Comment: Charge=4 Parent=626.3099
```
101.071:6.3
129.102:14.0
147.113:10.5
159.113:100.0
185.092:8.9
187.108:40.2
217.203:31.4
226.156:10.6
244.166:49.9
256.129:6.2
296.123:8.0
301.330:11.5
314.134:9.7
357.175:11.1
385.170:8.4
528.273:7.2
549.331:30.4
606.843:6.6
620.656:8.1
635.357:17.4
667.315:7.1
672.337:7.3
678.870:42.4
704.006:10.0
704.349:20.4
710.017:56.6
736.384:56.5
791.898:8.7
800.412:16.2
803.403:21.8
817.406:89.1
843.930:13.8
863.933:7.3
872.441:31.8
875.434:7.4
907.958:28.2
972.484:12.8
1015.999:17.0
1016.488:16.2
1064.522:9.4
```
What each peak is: 147.113 y1; 549.331 y11++; 606.843 y12++; 635.357 y13++; 678.870 y14++; 736.384 y15++; 800.412 y16++; 843.930 y17++; 872.441 y18++; 907.958 y19++; 972.484 y20++; 1015.999 y21++; 1064.522 y22++; 710.017 y22+++; 187.108 b2; 129.102 y1-H2O; 791.898 y16-NH3++; 863.933 y18-NH3++; 256.129 b3-H2O; 357.175 b4-H2O; 159.113 a2; 185.092 PS internal; 296.123 PSE-H2O internal; 314.134 PSE internal; 385.170 PSEA internal; 101.071 immonium Q
Sequence: SVSTPSEAGSQDSGDGAVGSRRGPIK (prob. 95%)
Precursor mass error: -0.1 ppm; Precursor neutral mass: 2501.210 Da; Order not shown by the fragments: S1-V2, S3-T4, G16-I25

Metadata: The origin of the sample is Mus musculus. The sample: strain: C57BL/10J; extract: SDS lysate, MED FASP LysC and trypsin digest. Digest: trypsin. Data were collected with HCD fragmentation on Q Exactive HF.